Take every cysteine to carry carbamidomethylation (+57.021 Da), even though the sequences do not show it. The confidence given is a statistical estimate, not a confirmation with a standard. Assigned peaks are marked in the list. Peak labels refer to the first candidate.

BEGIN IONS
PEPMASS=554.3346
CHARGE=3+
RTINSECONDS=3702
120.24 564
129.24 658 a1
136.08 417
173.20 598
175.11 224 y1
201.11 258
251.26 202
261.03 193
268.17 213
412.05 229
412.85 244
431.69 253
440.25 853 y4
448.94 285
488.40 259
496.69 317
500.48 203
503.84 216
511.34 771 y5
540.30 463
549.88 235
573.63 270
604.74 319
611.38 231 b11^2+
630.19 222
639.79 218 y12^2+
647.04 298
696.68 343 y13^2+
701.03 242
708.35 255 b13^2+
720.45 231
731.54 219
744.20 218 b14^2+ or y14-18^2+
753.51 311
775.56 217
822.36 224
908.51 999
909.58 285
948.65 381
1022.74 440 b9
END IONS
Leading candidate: [+43.0058]-LIIRPSDALKAPPAR
Match confidence: moderate, 70%
Other possibilities: -
Measured neutral mass: 1659.982 Da

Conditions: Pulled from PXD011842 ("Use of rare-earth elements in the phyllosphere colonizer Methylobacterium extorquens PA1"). The sample was taken from Methylorubrum extorquens PA1. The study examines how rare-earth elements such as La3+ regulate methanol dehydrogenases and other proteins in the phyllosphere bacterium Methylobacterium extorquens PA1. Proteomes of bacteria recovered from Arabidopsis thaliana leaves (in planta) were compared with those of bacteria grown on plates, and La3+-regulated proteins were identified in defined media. Recorded for this sample: strain: PA1; material: bacterial cells. Proteins were digested with trypsin. Spectra were recorded on Orbitrap Fusion using HCD fragmentation. Fragment masses are of low resolution, good to about 0.5 m/z.